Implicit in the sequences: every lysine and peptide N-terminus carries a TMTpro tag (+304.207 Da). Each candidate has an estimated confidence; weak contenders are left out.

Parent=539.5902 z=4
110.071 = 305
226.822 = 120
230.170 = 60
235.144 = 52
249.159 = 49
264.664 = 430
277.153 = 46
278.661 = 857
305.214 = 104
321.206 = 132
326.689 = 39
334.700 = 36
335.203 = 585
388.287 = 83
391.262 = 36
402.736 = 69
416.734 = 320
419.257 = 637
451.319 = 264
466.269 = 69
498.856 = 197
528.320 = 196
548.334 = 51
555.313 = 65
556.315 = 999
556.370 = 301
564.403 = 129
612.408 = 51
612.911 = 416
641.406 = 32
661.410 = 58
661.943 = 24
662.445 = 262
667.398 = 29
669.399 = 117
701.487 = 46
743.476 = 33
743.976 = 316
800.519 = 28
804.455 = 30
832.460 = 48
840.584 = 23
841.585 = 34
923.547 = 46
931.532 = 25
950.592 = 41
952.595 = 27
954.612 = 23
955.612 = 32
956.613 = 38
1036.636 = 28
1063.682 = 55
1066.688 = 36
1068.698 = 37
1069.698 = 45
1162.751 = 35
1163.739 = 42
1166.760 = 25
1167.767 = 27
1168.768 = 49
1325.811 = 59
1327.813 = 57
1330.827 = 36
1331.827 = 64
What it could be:
* NHLYVIDKLK, 99%
Mods: only the fixed ones
Monoisotopic mass: 2154.3346 Da
Explained intensity: 75%
From protein: Protein translocase subunit SecA (secA, Q6MR29)
Species: Bdellovibrio bacteriovorus
Neutral mass: 2154.332 Da
Order not fixed by the main ion series: none
Interpreted peaks: H immonium = 110.071, int. LY-CO = 249.159, int. LY = 277.153, b2²⁺ = 278.661, cleaved tag = 305.214, b3-NH3²⁺ = 326.689, b3²⁺ = 335.203, a1 = 391.262, b4²⁺ = 416.734, b1 = 419.257, y1 = 451.319, b5²⁺ = 466.269, y3²⁺ = 498.856, a2 = 528.320, int. DK = 548.334, b2 = 556.315, y4²⁺ = 556.370, y2 = 564.403, y5²⁺ = 612.911, a3 = 641.406, y6²⁺ = 662.445, b3 = 669.399, y7²⁺ = 743.976, y8²⁺ = 800.519, b4 = 832.460, b5 = 931.532

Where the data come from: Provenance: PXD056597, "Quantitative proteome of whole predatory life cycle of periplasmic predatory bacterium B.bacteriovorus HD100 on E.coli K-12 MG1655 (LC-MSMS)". In terms of species, the sample is from Bdellovibrio bacteriovorus HD100. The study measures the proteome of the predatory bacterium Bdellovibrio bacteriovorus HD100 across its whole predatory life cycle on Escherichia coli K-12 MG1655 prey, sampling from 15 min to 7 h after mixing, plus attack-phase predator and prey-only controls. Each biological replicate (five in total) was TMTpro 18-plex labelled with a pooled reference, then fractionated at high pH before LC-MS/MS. The sample: strain: HD100 and K-12 MG1655; material: cell pellet; genotype: wild type; medium: Ca/HEPES buffer. Proteins were digested with trypsin. The instrument was Orbitrap Fusion Lumos.